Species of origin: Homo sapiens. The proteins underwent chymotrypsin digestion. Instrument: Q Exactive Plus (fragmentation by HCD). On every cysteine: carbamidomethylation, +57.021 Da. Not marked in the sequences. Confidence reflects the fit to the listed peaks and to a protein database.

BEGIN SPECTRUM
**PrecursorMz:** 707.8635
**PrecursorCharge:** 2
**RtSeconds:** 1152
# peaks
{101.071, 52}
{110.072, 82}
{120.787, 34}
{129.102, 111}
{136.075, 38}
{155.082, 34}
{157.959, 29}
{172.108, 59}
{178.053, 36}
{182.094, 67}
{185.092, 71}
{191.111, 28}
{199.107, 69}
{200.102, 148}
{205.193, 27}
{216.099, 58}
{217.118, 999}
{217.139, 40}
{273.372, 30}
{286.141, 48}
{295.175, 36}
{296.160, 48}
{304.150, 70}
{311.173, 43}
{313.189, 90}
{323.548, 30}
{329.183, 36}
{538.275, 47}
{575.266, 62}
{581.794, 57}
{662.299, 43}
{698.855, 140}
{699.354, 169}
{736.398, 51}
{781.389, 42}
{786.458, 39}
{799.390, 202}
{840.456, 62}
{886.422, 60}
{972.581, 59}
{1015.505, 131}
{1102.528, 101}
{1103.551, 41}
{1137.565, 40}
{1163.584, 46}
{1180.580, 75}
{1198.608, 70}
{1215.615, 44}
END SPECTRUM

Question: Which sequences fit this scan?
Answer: QAISPKQSPSSSPT (secure)

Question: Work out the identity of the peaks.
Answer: y_2 at 217.12 | y_3 at 304.15 | y_6 at 575.27 | y_7 at 662.30 | y_10 at 1015.51 | y_11 at 1102.53 | y_12 at 1215.62 | b_2 at 200.10 | b_3 at 313.19 | b_8 at 840.46 | b_12 at 1198.61 | y_2-H2O at 199.11 | y_3-H2O at 286.14 | b_2-H2O at 182.09 | b_3-H2O at 295.18 | b_3-NH3 at 296.16 | b_7-NH3 at 736.40 | a_1 at 101.07 | a_2 at 172.11 | parent-H2O++ at 698.86 | parent-NH3++ at 699.35 | internal SP at 185.09 | internal QS at 216.10

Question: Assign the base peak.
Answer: The identity of the m/z 217.118 peak is y_2: the last 2 residues (PT), charge 1+.

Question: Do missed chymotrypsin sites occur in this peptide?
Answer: It has none.

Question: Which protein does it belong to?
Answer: Choline-phosphate cytidylyltransferase A (PCYT1A, P49585), residues 312 to 325.